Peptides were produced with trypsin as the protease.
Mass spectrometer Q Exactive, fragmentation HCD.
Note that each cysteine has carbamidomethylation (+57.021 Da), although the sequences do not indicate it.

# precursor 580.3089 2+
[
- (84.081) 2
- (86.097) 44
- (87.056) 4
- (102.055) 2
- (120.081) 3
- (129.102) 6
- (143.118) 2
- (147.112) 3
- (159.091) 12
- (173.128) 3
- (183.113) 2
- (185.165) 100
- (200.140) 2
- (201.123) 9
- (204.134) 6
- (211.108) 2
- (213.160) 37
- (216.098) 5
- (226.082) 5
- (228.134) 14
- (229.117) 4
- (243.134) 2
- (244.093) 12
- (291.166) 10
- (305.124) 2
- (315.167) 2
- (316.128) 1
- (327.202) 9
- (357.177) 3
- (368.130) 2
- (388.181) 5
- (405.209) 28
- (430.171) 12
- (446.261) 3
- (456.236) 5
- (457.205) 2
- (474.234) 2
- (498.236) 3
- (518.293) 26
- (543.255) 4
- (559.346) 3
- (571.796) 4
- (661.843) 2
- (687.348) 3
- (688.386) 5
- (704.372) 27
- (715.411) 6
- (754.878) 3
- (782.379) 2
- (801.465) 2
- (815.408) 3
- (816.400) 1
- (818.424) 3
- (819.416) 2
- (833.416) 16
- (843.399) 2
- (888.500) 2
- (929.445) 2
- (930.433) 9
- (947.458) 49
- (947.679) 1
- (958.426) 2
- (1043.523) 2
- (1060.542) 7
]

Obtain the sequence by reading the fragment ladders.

Converting the precursor at m/z 580.3089 (2+) to neutral mass gives 1158.603 Da.

y series, C-terminal end first, starting from the mass of water plus a proton (19.018):
y1 147.112: +128.094 = K
y2 204.134: +57.022 = G
y3 291.166: +87.032 = S
y4 405.209: +114.043 = N
y5 518.293: +113.084 = L/I
y6 704.372: +186.079 = W
y7 833.416: +129.044 = E
y8 947.458: +114.042 = N
y9 1060.542: +113.084 = L/I
Delta (MH+ - last y): 99.07 = V

b-ion series, N-terminus onward, starting at 1.007 (a proton):
b2 213.160: +212.153 = tentatively L/I + V, order unknown
b3 327.202: +114.042 = N

VLNEWINSGK is the matched peptide, and its calculated mass is 1158.603 Da. The mass differences alone cannot distinguish L from I.

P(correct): 99%
Marked peaks: 147.112 (y1), 204.134 (y2), 291.166 (y3), 405.209 (y4), 518.293 (y5), 704.372 (y6), 833.416 (y7), 947.458 (y8), 474.234 (y8^2+), 1060.542 (y9), 213.160 (b2), 327.202 (b3), 129.102 (y1-H2O), 388.181 (y4-NH3), 687.348 (y6-NH3), 815.408 (y7-H2O), 929.445 (y8-H2O), 930.433 (y8-NH3), 1043.523 (y9-NH3), 185.165 (a2), 571.796 (precursor-NH3^2+), 200.140 (int. LN-CO), 216.098 (int. NE-CO), 226.082 (int. NE-H2O), 228.134 (int. LN), 244.093 (int. NE), 315.167 (int. INS), 316.128 (int. EW), 357.177 (int. LNE), 430.171 (int. NEW), 543.255 (int. LNEW), 84.081 (imm K-NH3), 86.097 (imm L/I), 87.056 (imm N), 102.055 (imm E), 159.091 (imm W)
Further peaks fit a co-eluting peptide: VSHVSTGGGASLELLEGK (3+), giving 446.261 (y4), 559.346 (y5), 688.386 (y6), 782.379 (b9), 888.500 (y8)